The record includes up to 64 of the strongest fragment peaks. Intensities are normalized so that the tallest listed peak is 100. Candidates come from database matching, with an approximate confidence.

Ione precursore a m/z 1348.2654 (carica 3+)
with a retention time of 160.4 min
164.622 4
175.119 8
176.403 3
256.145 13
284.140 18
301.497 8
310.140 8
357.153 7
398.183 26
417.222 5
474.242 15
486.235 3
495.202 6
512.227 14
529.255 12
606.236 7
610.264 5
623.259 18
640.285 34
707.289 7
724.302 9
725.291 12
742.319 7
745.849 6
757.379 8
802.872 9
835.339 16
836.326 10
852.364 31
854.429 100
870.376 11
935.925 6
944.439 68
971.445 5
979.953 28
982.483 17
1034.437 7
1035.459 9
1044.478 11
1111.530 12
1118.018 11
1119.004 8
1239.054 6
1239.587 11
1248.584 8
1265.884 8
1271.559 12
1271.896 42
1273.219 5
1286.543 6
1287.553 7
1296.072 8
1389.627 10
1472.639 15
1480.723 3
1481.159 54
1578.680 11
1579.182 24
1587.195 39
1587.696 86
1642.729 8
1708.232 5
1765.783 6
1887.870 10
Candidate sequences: {"ETPWNNQPDPSWNNQFEAPWNNQHEQPPWGGGQR": "confident"}
Modified residues: none
Calculated monoisotopic mass: 4041.7592 Da
Intensity explained: 84%
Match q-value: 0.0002
Source protein: Calcium homeostasis endoplasmic reticulum protein (CHERP, A0A8V1AEL1)
Taxon: Gallus gallus
Precursor neutral mass: 4041.774 Da
What each peak is:
175.119,y1
256.145,int PW-CO
284.140,int PW
310.140,b3-H2O
357.153,int NNQ
398.183,int PWN
417.222,y4
474.242,y5
512.227,int PWNN
610.264,b5-H2O
640.285,int PWNNQ
724.302,b6-H2O
725.291,b6-NH3
742.319,b6
745.849,y13^2+
757.379,y7
802.872,y14^2+
852.364,b7-H2O
854.429,y8
870.376,b7
935.925,y16-NH3^2+
944.439,y16^2+
971.445,y17-NH3^2+
979.953,y17^2+
982.483,y9
1035.459,y18-H2O^2+
1044.478,y18^2+
1111.530,y10
1118.018,y19^2+
1239.054,y21^2+
1248.584,y11
1271.559,y32^3+
1271.896,y32^3+ 13C
1287.553,y22-NH3^2+
1296.072,y22^2+
1472.639,y25-NH3^2+
1481.159,y25^2+
1578.680,y27-NH3^2+
1579.182,y27-NH3^2+ 13C
1587.195,y27^2+
1587.696,y14-NH3
1642.729,y28-NH3^2+
1708.232,y29^2+
1887.870,y16

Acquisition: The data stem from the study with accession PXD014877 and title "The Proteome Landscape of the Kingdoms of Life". The sample: organism: Gallus gallus; fraction: high-pH fraction 7. Proteolysis: trypsin. Spectra from Q Exactive, fragmentation method HCD.